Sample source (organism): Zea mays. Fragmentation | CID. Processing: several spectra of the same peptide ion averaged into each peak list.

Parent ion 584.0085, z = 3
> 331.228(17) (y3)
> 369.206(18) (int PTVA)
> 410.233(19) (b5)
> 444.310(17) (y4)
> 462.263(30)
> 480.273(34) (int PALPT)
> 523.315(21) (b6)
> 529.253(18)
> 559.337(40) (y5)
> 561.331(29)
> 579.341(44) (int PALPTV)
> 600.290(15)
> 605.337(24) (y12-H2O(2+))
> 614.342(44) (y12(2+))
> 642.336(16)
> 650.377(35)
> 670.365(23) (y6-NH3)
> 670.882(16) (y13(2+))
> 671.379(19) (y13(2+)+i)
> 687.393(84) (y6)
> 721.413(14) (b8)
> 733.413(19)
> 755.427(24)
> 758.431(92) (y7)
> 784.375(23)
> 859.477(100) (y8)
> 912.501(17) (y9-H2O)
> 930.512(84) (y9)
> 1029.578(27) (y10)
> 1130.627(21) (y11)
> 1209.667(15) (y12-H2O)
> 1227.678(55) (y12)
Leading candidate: GAIPALPTVATAQDLIAK (very high)
Formula: C79H136N20O24 | Monoisotopic mass: 1749.0036 Da | Share of listed intensity explained: 80% | Bond coverage: 11 of 17 | From protein: Fructokinase-2 (FRK2, Q6XZ78) | Order not shown by the fragments: G1-A5, I16-K18